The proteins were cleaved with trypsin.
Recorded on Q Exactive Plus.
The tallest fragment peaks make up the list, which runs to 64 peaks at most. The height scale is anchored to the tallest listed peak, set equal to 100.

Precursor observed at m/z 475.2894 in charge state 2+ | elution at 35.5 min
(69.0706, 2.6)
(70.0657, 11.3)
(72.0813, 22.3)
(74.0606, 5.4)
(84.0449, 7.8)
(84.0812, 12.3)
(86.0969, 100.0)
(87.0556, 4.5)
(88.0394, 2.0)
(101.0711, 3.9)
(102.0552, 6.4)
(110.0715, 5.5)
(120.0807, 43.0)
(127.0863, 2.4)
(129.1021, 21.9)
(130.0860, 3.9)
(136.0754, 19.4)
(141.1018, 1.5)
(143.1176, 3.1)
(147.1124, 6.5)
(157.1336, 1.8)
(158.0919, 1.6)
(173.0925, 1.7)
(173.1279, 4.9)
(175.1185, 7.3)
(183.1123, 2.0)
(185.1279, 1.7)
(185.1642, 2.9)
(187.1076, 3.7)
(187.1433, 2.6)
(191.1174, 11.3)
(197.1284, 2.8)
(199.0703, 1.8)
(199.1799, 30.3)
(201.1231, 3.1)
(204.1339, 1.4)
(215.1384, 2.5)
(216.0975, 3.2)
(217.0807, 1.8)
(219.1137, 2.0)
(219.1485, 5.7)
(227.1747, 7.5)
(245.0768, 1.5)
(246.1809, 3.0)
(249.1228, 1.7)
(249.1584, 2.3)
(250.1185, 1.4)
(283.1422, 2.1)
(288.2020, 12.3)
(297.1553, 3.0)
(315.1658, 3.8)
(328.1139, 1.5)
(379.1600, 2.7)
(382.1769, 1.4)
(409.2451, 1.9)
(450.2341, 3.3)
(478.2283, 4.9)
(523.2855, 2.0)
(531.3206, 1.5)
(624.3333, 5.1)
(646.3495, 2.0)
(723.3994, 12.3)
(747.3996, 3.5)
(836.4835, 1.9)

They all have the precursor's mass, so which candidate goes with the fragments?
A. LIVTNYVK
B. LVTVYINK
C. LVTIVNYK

A: LIVTNYVK. b and y ion matches: 8 for A, 2 for B and 3 for C.

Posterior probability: 99%
Labelled peaks:
147.11 y_1 +K
246.18 y_2 +V
409.25 y_3 +Y
523.29 y_4 +N
624.33 y_5 +T
723.40 y_6 +V
836.48 y_7 +I
227.17 b_2 +LI
129.10 y_1-H2O
130.09 y_1-NH3
199.18 a_2
173.13 internal-VT-CO
183.11 internal-VT-H2O
201.12 internal-VT
216.10 internal-TN
297.16 internal-VTN-H2O
315.17 internal-VTN
379.16 internal-TNY
478.23 internal-VTNY
72.08 imm(V)
74.06 imm(T)
84.08 imm(K-NH3)
86.10 imm(L/I)
87.06 imm(N)
136.08 imm(Y)